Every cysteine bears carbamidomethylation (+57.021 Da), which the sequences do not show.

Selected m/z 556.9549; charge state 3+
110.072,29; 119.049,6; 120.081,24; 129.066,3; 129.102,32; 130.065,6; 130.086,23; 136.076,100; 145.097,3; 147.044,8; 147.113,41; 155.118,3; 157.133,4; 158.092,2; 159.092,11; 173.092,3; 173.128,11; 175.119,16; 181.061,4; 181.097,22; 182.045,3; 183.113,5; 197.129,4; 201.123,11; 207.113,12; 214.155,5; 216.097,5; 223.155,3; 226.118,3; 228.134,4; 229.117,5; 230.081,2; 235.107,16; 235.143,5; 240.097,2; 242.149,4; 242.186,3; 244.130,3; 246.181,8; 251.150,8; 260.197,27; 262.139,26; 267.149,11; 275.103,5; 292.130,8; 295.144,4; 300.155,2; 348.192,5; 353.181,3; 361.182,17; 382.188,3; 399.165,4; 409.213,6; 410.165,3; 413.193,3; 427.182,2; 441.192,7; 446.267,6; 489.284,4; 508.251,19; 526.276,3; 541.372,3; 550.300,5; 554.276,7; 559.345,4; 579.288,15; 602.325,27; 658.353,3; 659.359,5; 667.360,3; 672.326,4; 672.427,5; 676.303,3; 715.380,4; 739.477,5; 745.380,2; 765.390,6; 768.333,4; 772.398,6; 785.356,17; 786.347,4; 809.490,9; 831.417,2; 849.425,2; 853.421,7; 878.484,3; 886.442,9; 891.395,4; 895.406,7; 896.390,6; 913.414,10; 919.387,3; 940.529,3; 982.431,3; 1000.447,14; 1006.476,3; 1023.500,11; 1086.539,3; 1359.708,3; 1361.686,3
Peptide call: YQQILHNGPEGWVK [confident, 99%]
Modifications: none
Elemental formula: C77H113N21O21
Calculated monoisotopic mass: 1667.8420 Da
Mass error: +0.5 ppm
Intensity explained: 34%
Backbone bonds with an ion: 8 of 13
Fragment assignments: 147.113: y1 +K, 246.181: y2 +V, 489.284: y4 +GW, 715.380: y6 +PE, 772.398: y7 +G, 886.442: y8 +N, 1023.500: y9 +H, 292.130: b2 +YQ, 129.102: y1-18, 130.086: y1-17, 1006.476: y9-17, 1359.708: y12-18, 275.103: b2-17, 110.072: immonium H, 136.076: immonium Y, 159.092: immonium W

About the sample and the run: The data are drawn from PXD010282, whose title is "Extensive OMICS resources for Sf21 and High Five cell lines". Species in the dataset: Spodoptera frugiperda and Trichoplusia ni. Conditions of this sample: strain: Sf21; material: cells; extract: tryptic peptides, high pH reversed-phase prefractionated; method: MaxQuant Andromeda peak list, HCD FTMS. The peptides result from digestion with trypsin. The peak lists were processed by MaxQuant, which moves fragments of known charge to their 1+ m/z.